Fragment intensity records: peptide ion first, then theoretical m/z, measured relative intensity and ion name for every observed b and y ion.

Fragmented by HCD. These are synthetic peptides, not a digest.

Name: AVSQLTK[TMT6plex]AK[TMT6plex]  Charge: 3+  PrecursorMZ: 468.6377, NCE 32
[
(617.4002, 999) [y_7²⁺]
(453.3128, 779) [y_4²⁺]
(509.8549, 619) [y_5²⁺]
(447.3128, 220) [y_2]
(171.1128, 170) [b_2]
(376.2757, 150) [y_1]
(573.8842, 150) [y_6²⁺]
(402.7890, 140) [y_3²⁺]
(258.1448, 40) [b_3]
]

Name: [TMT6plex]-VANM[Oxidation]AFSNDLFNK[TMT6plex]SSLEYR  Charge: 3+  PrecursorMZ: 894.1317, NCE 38
[
(338.1823, 999) [y_2]
(743.4168, 699) [y_10²⁺]
(329.2386, 679) [b_1]
(175.1190, 410) [y_1]
(400.2757, 370) [b_2]
(514.3187, 350) [b_3]
(754.3730, 160) [y_6]
(1010.5205, 150) [y_15²⁺]
(732.3912, 130) [b_5]
(667.3409, 100) [y_5]
(686.8748, 100) [y_9²⁺]
(556.3191, 80) [y_7²⁺]
(661.3541, 80) [b_4]
(467.2249, 70) [y_3]
(613.3406, 70) [y_8²⁺]
(975.0020, 70) [y_14²⁺]
(1225.6738, 70) [y_8]
(580.3090, 60) [y_4]
(901.4677, 60) [y_13²⁺]
(1372.7422, 60) [y_9]
(800.9302, 50) [y_11²⁺]
(857.9517, 50) [y_12²⁺]
(879.4596, 40) [b_6]
(966.4916, 40) [b_7]
(1111.6309, 40) [y_7]
(1485.8263, 30) [y_10]
]

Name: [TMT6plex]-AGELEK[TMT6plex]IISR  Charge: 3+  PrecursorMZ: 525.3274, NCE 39
[
(543.8316, 999) [b_6²⁺]
(600.3737, 649) [b_7²⁺]
(175.1190, 639) [y_1]
(700.4317, 370) [b_9²⁺]
(487.2714, 300) [b_3]
(423.2921, 260) [y_5²⁺]
(656.9156, 260) [b_8²⁺]
(637.3875, 220) [y_9²⁺]
(301.2073, 130) [b_1]
(729.3980, 110) [b_5]
(262.1510, 100) [y_2]
(375.2350, 70) [y_3]
(488.3191, 60) [y_4]
(487.8134, 40) [y_6²⁺]
(608.8768, 30) [y_8²⁺]
(845.5770, 20) [y_5]
]

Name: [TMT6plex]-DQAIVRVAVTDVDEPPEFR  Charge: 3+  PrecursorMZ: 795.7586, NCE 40
[
(645.3355, 999) [y_5]
(322.1874, 549) [y_2]
(806.4488, 480) [b_13²⁺]
(699.4011, 470) [b_11²⁺]
(657.3769, 370) [b_4]
(175.1190, 350) [y_1]
(544.2928, 290) [b_3]
(774.3781, 290) [y_6]
(345.1971, 210) [b_1]
(870.9701, 140) [b_14²⁺]
(988.4734, 130) [y_8]
(473.2557, 120) [b_2]
(456.7769, 110) [b_6²⁺]
(548.2827, 90) [y_4]
(756.4453, 80) [b_5]
(541.8296, 70) [b_8²⁺]
(591.3638, 60) [b_9²⁺]
(748.9354, 50) [b_12²⁺]
(889.4050, 50) [y_7]
(1204.5481, 50) [y_10]
(641.8876, 40) [b_10²⁺]
(1021.0393, 40) [y_18²⁺]
(1103.5004, 40) [y_9]
(1374.6536, 40) [y_12]
(1397.7950, 40) [b_11]
(506.3111, 30) [b_7²⁺]
(1303.6165, 30) [y_11]
(1611.8904, 30) [b_13]
(451.2299, 20) [y_3]
(919.4965, 20) [b_15²⁺]
(1473.7220, 20) [y_13]
(226.1186, 10) [y_3²⁺]
(1032.5442, 10) [b_17²⁺]
(1082.6520, 10) [b_8]
]

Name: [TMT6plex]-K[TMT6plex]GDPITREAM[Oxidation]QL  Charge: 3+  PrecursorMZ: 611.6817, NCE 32
[
(380.2419, 999) [b_3²⁺]
(1074.5612, 80) [y_9]
(485.3103, 10) [b_5²⁺]
]

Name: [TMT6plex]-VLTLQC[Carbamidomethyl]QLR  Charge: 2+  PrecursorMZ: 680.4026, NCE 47
[
(329.2386, 999) [b_1]
(175.1190, 989) [y_1]
(543.3704, 949) [b_3]
(442.3227, 639) [b_2]
(656.4544, 330) [b_4]
(288.2030, 210) [y_2]
(784.5130, 160) [b_5]
(416.2616, 120) [y_3]
(1031.5667, 100) [y_8]
(576.2922, 90) [y_4]
(918.4825, 80) [y_7]
(704.3508, 60) [y_5]
(817.4349, 60) [y_6]
]

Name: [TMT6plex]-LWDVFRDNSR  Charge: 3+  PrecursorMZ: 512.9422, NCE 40
[
(644.3605, 999) [b_3]
(447.2330, 649) [y_7²⁺]
(376.1939, 360) [y_3]
(175.1190, 290) [y_1]
(343.2543, 290) [b_1]
(491.2209, 240) [y_4]
(529.3336, 130) [b_2]
(743.4290, 130) [b_4]
(597.7861, 80) [y_9²⁺]
(262.1510, 70) [y_2]
(681.8538, 70) [b_9²⁺]
(397.6988, 50) [y_6²⁺]
(638.3378, 40) [b_8²⁺]
(504.7465, 30) [y_8²⁺]
(890.4974, 30) [b_5]
(324.1646, 20) [y_5²⁺]
(523.8029, 20) [b_6²⁺]
(1008.4857, 10) [y_8]
]

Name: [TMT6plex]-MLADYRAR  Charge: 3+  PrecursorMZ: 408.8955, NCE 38
[
(283.1639, 999) [y_4²⁺]
(361.2107, 160) [b_1]
(660.3588, 140) [b_4]
(474.2948, 110) [b_2]
(175.1190, 100) [y_1]
(246.1561, 90) [y_2]
(545.3318, 50) [b_3]
(201.6322, 20) [y_3²⁺]
(432.7379, 20) [y_7²⁺]
(565.3205, 10) [y_4]
]